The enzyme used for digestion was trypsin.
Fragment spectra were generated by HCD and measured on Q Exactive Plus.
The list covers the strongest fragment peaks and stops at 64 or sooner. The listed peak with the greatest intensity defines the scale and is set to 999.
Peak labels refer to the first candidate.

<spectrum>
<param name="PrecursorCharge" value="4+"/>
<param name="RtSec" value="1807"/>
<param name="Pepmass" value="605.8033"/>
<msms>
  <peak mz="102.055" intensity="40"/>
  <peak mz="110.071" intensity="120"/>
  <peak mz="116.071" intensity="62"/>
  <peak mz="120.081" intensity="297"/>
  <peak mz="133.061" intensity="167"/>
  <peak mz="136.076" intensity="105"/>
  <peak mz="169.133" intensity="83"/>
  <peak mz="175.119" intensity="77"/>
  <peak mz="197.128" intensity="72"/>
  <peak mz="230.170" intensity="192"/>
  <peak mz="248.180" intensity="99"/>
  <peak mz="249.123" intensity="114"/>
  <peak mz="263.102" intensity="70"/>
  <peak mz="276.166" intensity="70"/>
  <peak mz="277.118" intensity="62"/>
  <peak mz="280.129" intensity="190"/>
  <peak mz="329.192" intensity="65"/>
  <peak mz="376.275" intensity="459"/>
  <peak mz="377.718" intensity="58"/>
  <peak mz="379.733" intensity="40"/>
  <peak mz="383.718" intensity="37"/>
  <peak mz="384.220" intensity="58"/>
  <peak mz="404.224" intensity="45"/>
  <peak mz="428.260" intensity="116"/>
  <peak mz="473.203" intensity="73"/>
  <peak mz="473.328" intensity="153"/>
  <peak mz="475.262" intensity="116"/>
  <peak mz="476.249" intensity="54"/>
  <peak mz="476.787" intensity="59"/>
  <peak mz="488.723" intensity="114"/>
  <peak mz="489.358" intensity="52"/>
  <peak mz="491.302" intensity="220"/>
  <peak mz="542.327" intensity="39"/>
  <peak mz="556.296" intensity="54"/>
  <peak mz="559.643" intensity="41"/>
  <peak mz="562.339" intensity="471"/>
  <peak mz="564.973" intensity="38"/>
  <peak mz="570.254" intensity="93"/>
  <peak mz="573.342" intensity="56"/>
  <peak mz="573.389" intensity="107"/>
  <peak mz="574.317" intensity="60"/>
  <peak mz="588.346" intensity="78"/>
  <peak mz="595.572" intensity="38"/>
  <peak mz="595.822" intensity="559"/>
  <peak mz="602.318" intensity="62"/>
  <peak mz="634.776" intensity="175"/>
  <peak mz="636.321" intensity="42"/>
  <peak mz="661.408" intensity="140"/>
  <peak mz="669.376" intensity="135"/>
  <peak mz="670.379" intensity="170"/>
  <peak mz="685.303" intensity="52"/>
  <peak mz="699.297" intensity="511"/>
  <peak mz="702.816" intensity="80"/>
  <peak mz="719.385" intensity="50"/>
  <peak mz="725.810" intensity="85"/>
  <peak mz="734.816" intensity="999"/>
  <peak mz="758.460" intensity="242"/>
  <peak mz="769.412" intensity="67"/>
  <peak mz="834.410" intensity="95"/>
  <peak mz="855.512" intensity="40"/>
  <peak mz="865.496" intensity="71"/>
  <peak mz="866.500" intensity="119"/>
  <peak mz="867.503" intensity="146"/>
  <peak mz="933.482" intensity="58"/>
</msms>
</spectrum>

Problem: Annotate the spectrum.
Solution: {"y1 +K(tmt)": 376.28, "y2 +D": 491.30, "y3 +A": 562.34, "y4 +V": 661.41, "y5 +P": 758.46, "y5^2+": 379.73, "y6 +P": 855.51, "y6^2+": 428.26, "y7^2+ +P": 476.79, "b6^2+": 488.72, "b7^2+ +Y": 570.25, "b8^2+ +E": 634.78, "b9^2+ +E": 699.30, "b10^2+ +A": 734.82, "b10-H2O^2+": 725.81, "int(PV-CO)": 169.13, "int(PV)": 197.13, "int(EF-CO)": 249.12, "int(FD)": 263.10, "int(EF)": 277.12, "immonium E": 102.06, "immonium H": 110.07, "immonium F": 120.08, "immonium Y": 136.08, "whole tag": 230.17}

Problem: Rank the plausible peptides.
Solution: (tmt)-AM(ox)EFDHYEEAPPPVADK(tmt)
Assignment confidence: high

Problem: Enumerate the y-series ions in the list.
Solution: y1, y2, y3, y4, y5, y6 and y7.

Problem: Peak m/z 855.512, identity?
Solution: m/z 855.512 is identified as y6, representing the last 6 residues (PPVADK), charge 1+.